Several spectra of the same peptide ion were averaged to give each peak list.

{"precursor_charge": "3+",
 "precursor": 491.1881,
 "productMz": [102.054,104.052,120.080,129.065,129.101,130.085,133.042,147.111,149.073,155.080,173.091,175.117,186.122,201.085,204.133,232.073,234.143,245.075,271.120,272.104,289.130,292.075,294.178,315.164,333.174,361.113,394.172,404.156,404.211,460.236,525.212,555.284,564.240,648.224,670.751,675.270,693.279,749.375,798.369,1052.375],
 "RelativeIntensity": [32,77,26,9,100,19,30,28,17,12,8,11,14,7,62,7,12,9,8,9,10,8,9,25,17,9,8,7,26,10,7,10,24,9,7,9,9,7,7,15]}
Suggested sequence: MC(+57.02)KDEDEC(+57.02)AEGK
Conf.: confident
Mods: carbamidomethylation on C2 and carbamidomethylation on C8; Chemical formula: C55H90N16O25S3; Calculated monoisotopic mass: 1470.5425 Da; Explained intensity: 77%; Protein match: Fibrillin-1 (Fbn1, Q61554); Species: Mus musculus; Stretches of unproven order: D4-D6
Fragment annotation: 102.054 = imm E | 104.052 = imm M | 129.101 = y1-H2O | 130.085 = y1-NH3 | 133.042 = imm C(cam) | 147.111 = y1 | 173.091 = int(AE-CO) | 186.122 = y2-H2O | 201.085 = int(AE) | 204.133 = y2 | 232.073 = int(C(+57.02)A) | 245.075 = int(DE) | 289.130 = int(C(+57.02)K) | 292.075 = b2 | 315.164 = y3-H2O | 333.174 = y3 | 361.113 = int(EC(+57.02)A) | 404.156 = int(C(+57.02)KD) | 404.211 = y4 | 564.240 = y5 | 670.751 = y11++ | 675.270 = y6-H2O | 693.279 = y6 | 1052.375 = y9

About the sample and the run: Origin (species): Mus musculus. Spectra were acquired by HCD fragmentation.